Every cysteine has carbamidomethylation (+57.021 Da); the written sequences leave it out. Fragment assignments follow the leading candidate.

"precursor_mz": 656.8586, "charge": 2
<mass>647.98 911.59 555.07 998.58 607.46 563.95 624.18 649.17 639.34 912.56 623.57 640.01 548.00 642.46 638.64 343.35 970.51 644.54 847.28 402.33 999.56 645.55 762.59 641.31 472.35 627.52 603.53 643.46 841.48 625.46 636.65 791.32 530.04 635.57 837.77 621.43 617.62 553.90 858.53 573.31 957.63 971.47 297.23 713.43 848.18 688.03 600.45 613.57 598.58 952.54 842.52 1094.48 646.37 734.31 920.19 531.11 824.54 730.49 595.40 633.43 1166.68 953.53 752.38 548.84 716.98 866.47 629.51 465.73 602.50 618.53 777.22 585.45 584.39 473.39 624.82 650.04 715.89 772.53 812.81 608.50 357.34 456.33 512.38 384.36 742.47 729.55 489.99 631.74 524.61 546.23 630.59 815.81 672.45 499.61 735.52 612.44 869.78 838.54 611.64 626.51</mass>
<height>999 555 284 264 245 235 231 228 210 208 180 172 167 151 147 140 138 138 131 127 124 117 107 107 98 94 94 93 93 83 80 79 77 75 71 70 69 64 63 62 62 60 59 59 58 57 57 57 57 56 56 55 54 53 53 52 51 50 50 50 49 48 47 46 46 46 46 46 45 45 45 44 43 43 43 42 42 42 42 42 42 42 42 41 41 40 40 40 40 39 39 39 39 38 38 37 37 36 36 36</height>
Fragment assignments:
343.35  y3 +PVK
472.35  y4 +E
585.45  y5 +L
642.46  y6 +G
713.43  y7 +A
911.59  y9 +PT
998.58  y10 +S
563.95  y11 2+ +Q
607.46  y12 2+ +S
402.33  b4
600.45  b6 +PT
841.48  b9 +AGL
970.51  b10 +E
1166.68  b12 +PV
625.46  y6-NH3
297.23  b3-H2O
824.54  b9-NH3
952.54  b10-H2O
647.98  precursor-H2O 2+
626.51  y6-NH3 iso1
842.52  b9 iso1
912.56  y9 iso1
971.47  b10 iso1
999.56  y10 iso1
Potential peptides:
* VSQSPTAGLEPVK (confident)
Explained intensity: 42% | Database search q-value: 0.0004 | Order not fixed by the main ion series: P5-T6, P11-V12

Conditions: Species sampled: Magallana gigas. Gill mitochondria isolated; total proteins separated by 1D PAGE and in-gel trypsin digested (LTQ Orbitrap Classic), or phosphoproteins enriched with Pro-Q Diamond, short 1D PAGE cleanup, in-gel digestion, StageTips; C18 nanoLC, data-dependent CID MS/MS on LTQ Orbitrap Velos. Recorded for this sample: material: gill mitochondria; extract: phosphoprotein-enriched mitochondrial proteins. Digested with trypsin. Fragment masses are of low resolution, good to about 0.5 m/z.